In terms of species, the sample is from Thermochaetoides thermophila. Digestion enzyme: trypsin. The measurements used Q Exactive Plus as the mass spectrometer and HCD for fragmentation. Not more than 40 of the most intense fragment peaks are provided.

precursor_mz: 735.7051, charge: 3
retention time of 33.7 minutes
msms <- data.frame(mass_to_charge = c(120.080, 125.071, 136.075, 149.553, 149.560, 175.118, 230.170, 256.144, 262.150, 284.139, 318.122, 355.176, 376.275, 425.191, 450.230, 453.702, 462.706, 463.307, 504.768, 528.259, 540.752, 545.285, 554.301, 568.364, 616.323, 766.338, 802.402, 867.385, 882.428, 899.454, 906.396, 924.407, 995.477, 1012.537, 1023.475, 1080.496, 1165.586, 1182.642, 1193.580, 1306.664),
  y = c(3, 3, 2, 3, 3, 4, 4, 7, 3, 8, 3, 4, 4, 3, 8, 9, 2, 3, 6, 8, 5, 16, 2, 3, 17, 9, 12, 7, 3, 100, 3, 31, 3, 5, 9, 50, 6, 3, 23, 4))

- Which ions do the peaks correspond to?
  899.45 = y(7), 1080.50 = b(8), 924.41 = b(6), 1193.58 = b(9), 616.32 = y(5), 545.29 = y(4), 802.40 = y(6), 766.34 = b(4), 1023.48 = b(7), 284.14 = PW internal, 450.23 = y(7)++, 528.26 = y(4)-NH3, 867.39 = b(5), 256.14 = PW-CO internal, 1165.59 = a(9), 1012.54 = y(8), 1306.66 = b(10), 355.18 = PWA internal, 230.17 = cleaved tag, 175.12 = y(1), 882.43 = y(7)-NH3, 995.48 = a(7), 318.12 = y(2)-NH3, 120.08 = imm F, 1182.64 = y(10), 906.40 = b(6)-H2O

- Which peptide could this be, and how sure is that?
    (+229.16)-FC(+57.02)NDTGVGLIPWAPLC(+57.02)R 99%

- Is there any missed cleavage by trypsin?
  Zero.